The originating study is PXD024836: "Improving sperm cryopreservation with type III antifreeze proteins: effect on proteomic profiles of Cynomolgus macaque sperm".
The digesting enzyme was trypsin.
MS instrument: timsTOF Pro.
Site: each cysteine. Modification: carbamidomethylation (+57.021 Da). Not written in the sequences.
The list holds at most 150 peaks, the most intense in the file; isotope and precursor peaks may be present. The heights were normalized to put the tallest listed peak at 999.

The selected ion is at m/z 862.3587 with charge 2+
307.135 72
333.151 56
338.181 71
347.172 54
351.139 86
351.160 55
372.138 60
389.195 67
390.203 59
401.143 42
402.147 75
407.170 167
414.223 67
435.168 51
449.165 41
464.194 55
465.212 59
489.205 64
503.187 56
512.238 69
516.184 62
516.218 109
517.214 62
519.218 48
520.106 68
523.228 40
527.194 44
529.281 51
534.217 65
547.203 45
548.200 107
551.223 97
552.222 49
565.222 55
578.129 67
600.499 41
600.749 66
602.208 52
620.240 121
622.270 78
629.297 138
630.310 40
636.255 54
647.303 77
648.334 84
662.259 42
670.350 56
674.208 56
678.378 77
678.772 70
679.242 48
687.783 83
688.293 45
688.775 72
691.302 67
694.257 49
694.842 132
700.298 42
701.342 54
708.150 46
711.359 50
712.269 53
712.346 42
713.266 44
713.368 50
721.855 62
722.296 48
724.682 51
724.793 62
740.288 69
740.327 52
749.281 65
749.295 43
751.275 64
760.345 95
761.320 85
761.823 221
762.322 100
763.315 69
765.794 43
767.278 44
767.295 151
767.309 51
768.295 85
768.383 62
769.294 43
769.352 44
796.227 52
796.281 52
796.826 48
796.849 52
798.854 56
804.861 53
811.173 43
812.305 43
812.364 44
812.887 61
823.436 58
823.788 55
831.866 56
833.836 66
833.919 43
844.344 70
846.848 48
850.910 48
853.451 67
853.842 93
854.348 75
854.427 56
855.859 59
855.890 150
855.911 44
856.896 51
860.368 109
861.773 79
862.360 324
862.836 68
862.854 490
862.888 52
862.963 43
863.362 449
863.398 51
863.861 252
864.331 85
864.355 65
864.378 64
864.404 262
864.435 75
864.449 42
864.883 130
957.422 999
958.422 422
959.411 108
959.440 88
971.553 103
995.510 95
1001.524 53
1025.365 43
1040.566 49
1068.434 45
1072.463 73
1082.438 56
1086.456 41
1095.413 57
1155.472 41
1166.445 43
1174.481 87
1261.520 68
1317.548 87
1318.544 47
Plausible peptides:
1) SVEFHEDLFPDTAGC (confidence 55%)
Peaks accounted for: 620.240 -> y6, 767.309 -> y7 +F, 1261.520 -> y11, 844.344 -> b7, 957.422 -> b8 +L, 749.281 -> y7-H2O, 622.270 -> y11-H2O 2+, 853.842 -> p-NH3 2+, 854.348 -> p-NH3 2+ isotope, 958.422 -> b8 isotope